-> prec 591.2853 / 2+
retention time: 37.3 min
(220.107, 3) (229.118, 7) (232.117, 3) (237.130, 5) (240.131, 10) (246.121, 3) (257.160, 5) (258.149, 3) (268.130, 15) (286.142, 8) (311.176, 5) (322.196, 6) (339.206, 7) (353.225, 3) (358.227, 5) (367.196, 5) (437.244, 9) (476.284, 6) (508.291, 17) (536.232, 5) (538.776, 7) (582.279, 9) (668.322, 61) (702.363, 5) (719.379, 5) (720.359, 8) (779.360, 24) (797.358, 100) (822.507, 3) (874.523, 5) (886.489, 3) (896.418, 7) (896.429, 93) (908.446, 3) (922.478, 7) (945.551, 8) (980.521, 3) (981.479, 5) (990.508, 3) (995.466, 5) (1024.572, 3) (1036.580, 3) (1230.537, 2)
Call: EGVVEC(cam)AYVR, probability 0.99
Modified residues: carbamidomethylation on C6
Precursor error: +1.2 ppm
Matched intensity: 70%
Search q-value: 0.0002
Neutral mass: 1180.556 Da
Fragment matches: 229.118 -> VE internal | 257.160 -> y2-NH3 | 258.149 -> a3 | 268.130 -> b3-H2O | 286.142 -> b3 | 367.196 -> b4-H2O | 437.244 -> y3 | 508.291 -> y4 | 582.279 -> prec-H2O++ | 668.322 -> y5 | 779.360 -> y6-H2O | 797.358 -> y6 | 896.429 -> y7

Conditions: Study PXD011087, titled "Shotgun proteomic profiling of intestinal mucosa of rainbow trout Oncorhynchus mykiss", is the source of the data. The sample originates from Oncorhynchus mykiss. Conditions of this sample: material: posterior intestinal mucosa; treatment: mock exposure (sterile tryptic soya broth); time: 3 days post exposure; extract: FASP tryptic digest. Peptides were generated by digestion with trypsin. The mass spectrometer used for acquisition was TripleTOF 5600.